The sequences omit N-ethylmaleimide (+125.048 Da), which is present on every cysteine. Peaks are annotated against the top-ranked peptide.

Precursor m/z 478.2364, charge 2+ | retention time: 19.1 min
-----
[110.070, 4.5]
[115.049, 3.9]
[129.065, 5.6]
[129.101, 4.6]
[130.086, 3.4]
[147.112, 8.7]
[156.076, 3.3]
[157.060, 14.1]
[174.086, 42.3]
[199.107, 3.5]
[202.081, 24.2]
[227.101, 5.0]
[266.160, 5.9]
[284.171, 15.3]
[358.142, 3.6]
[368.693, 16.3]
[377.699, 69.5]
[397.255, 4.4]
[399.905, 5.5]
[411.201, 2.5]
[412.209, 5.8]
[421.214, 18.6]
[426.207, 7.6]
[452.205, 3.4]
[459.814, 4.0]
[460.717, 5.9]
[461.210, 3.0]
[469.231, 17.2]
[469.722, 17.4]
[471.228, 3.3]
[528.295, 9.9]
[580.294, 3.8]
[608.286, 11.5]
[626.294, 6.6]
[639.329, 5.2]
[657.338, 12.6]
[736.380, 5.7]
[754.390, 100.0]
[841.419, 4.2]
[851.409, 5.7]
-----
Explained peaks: 147.11 -> y1+ +K, 284.17 -> y2+ +H, 397.26 -> y3+ +I, 528.30 -> y4+ +M, 657.34 -> y5+ +E, 754.39 -> y6+ +P, 377.70 -> y6++, 841.42 -> y7+ +S, 421.21 -> y7++, 202.08 -> b2+ +NS, 129.10 -> y1-H2O+, 130.09 -> y1-NH3+, 266.16 -> y2-H2O+, 639.33 -> y5-H2O+, 736.38 -> y6-H2O+, 368.69 -> y6-H2O++, 412.21 -> y7-H2O++, 174.09 -> a2+, 469.23 -> precursor-H2O++, 469.72 -> precursor-NH3++, 199.11 -> PE-CO internal, 227.10 -> PE internal, 358.14 -> PEM internal, 471.23 -> PEMI internal, 608.29 -> PEMIH internal, 110.07 -> H immonium
Interpretation: NSPEMIHK [99%]
Modifications: none
Chemical formula: C40H66N12O13S
Calculated mass: 954.4593 Da
Mass error: -1.1 ppm
Intensity explained: 85%
Backbone bonds with an ion: 7 of 7

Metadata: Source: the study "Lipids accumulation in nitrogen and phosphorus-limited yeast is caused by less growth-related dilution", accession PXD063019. Organisms in this study: Yarrowia lipolytica and Rhodotorula toruloides. Conditions of this sample: strain: IFO0880; material: cells; method: label-free data-dependent acquisition, Orbitrap Fusion Lumos. The peptides result from digestion with trypsin. Fragmentation: HCD.